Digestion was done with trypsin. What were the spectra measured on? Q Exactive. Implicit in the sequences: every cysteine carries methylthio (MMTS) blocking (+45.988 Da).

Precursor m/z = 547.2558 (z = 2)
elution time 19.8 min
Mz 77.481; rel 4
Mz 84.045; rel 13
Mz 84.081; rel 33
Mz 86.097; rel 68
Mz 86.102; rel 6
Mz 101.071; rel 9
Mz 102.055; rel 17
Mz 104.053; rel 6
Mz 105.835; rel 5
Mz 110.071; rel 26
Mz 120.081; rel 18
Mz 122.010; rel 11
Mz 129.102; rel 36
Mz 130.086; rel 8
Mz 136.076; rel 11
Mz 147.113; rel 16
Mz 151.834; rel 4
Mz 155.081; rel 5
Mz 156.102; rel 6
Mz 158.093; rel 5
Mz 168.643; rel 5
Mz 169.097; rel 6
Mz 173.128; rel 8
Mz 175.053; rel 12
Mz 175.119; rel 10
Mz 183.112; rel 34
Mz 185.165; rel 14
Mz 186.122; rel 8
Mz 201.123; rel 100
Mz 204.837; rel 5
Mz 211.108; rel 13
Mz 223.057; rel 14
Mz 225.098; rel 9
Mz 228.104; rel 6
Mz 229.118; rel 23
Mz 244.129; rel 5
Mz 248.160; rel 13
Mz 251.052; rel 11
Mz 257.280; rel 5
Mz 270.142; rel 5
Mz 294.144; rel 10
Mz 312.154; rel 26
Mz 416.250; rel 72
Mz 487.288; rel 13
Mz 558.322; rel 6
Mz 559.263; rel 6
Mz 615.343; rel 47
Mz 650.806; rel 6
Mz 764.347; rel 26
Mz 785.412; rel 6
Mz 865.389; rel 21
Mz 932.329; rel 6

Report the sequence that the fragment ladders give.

Neutral mass 1092.497 Da (precursor m/z 547.2558, 2+).

Series: y; read from: C-terminus; start: water plus a proton (19.018):
y1 147.113: +128.095 = K
y2 248.160: +101.047 = T
y4 416.250: +168.090 = maybe A + P; order not shown
y5 487.288: +71.038 = A
y6 558.322: +71.034 = A
y7 615.343: +57.021 = G
y8 764.347: +149.004 = C(+45.99)
y9 865.389: +101.042 = T
Final y -> MH+: 228.12 = maybe D + L/I, or E + V; order not shown

The steps fix [228.12 Da]TCGAA[168.090 Da]TK, where a mass stands for residues that they leave open.

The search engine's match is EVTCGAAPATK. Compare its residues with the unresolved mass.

- EV: calculated 228.111, observed 228.12
- PA: calculated 168.090, observed 168.090
Peptide mass: 1092.494 Da (calculated).

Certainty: secure
Matched peaks:
84.045,imm. E-H2O
84.081,imm. K-NH3
102.055,a1
129.102,y1-H2O
130.086,y1-NH3
147.113,y1
169.097,int AP
201.123,a2
211.108,b2-H2O
223.057,int TC-CO
229.118,b2
248.160,y2
251.052,int TC
312.154,b3-H2O
416.250,y4
487.288,y5
558.322,y6
615.343,y7
764.347,y8
865.389,y9